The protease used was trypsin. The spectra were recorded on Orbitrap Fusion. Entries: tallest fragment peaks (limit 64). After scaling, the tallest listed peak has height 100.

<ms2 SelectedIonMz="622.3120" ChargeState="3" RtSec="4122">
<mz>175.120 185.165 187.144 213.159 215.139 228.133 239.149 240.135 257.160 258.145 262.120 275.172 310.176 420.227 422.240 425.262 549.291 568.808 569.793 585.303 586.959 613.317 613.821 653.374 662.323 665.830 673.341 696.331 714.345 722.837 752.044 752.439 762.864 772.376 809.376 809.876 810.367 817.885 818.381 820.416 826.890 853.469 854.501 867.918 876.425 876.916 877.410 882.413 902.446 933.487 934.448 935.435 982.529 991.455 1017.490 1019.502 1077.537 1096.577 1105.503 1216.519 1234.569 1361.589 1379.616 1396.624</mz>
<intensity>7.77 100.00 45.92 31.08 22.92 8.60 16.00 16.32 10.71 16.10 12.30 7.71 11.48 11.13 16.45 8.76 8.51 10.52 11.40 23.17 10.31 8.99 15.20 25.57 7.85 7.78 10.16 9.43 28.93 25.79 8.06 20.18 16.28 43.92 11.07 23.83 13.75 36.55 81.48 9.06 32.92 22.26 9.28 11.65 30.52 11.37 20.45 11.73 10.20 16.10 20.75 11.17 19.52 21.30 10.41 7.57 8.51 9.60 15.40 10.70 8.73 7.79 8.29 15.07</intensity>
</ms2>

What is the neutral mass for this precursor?
It comes to 1863.914 Da, via (m/z − 1.00728) × 3.

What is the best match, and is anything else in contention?
#1 LVQKYQNGGYEYFQK 0.99

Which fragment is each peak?
a2 = 185.165; b2 = 213.159; internal VQ = 228.133; y2-18 = 257.160; y2-17 = 258.145; y2 = 275.172; internal QKY = 420.227; y3 = 422.240; y4 = 585.303; y5-18 = 696.331; y5 = 714.345; y12(2+) = 762.864; y13-18(2+) = 817.885; y13-17(2+) = 818.381; y13(2+) = 826.890; y14-17(2+) = 867.918; y14(2+) = 876.425; y6 = 877.410; y8 = 991.455; y9 = 1105.503; y10-17 = 1216.519; y11 = 1396.624

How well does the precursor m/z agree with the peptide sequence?
The calculated m/z is 622.3125, so the error is -0.7 ppm.

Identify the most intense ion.
The ion a2 gives the peak at m/z 185.165; it corresponds to the first 2 residues (LV), charge 1+, minus CO.